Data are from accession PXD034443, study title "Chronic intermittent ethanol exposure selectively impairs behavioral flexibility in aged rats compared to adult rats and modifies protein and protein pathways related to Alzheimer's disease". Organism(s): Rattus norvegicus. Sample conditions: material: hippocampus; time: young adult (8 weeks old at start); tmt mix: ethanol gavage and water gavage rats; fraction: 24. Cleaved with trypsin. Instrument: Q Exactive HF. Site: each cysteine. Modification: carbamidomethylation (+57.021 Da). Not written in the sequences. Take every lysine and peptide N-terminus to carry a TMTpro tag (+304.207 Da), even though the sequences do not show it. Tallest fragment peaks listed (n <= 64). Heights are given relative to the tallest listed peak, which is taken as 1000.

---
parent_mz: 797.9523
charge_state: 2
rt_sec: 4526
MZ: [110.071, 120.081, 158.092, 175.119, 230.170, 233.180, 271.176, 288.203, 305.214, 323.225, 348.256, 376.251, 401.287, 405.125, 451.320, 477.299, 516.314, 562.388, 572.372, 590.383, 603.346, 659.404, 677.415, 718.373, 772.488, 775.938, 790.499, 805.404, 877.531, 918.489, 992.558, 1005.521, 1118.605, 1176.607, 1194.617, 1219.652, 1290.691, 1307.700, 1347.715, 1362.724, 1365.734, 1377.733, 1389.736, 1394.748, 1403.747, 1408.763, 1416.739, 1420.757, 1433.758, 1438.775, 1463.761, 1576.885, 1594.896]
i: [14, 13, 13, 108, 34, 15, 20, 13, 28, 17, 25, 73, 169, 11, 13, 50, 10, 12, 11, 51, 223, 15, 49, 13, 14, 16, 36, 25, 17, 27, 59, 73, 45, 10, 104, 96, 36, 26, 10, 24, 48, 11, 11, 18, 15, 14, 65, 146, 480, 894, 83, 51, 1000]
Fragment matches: {"y1-NH3": 158.09, "y1": 175.12, "y2-NH3": 271.18, "y2": 288.20, "tag ion": 305.21, "a1": 348.26, "b1": 376.25, "y3": 401.29, "internal SDSD": 405.13, "b2": 477.30, "y4": 516.31, "a3": 562.39, "b3-H2O": 572.37, "b3": 590.38, "y5": 603.35, "b4-H2O": 659.40, "b4": 677.42, "y6": 718.37, "b5-H2O": 772.49, "b5": 790.50, "y7": 805.40, "b6": 877.53, "y8": 918.49, "b7": 992.56, "y9": 1005.52, "y10": 1118.61, "b9-H2O": 1176.61, "b9": 1194.62, "y11": 1219.65, "b10": 1307.70, "precursor": 1594.90}
What it could be:
* ATISLSDSDLLR, firm
PTMs: only the fixed ones | Calculated mass: 1593.8898 Da | Error: +0.1 ppm | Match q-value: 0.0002 | Protein match: ATP-dependent RNA helicase DHX30 (Dhx30, Q5BJS0) | Species: Rattus norvegicus | Precursor neutral mass: 1593.890 Da | Order taken from the database: none